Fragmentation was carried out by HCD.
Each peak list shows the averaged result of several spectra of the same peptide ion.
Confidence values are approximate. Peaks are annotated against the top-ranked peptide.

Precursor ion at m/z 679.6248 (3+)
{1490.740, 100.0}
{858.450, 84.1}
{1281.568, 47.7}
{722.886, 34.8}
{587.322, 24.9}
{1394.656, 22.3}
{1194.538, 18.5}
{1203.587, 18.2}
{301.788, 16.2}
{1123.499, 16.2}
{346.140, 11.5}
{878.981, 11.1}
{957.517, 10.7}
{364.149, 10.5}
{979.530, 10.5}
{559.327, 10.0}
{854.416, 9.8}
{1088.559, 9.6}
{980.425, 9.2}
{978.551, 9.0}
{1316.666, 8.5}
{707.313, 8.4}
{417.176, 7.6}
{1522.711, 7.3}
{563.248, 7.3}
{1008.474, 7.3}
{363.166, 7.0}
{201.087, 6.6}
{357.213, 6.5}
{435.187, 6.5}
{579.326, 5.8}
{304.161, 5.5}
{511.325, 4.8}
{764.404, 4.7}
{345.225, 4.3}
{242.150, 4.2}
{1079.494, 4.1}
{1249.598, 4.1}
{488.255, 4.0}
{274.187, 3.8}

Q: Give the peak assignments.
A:
* 201.087 = b2
* 274.187 = y2
* 345.225 = y3
* 346.140 = b3-H2O
* 364.149 = b3
* 417.176 = b4-H2O
* 435.187 = b4
* 563.248 = b5
* 579.326 = y5
* 764.404 = y7
* 1008.474 = y9
* 1123.499 = y10
* 1194.538 = y11

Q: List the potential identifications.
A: EAYAQLS[+79.9663]ADDENASFAVR (confidence 0.99)

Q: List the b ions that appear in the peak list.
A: b2, b3, b4 and b5.

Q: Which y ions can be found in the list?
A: y2, y3, y5, y7, y9, y10 and y11.

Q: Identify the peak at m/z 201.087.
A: You are looking at b2 at m/z 201.087, which corresponds to the first 2 residues (EA), charge 1+.

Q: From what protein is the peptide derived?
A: Phosphoenolpyruvate synthase (ppsA, P23538), residues 110 to 127.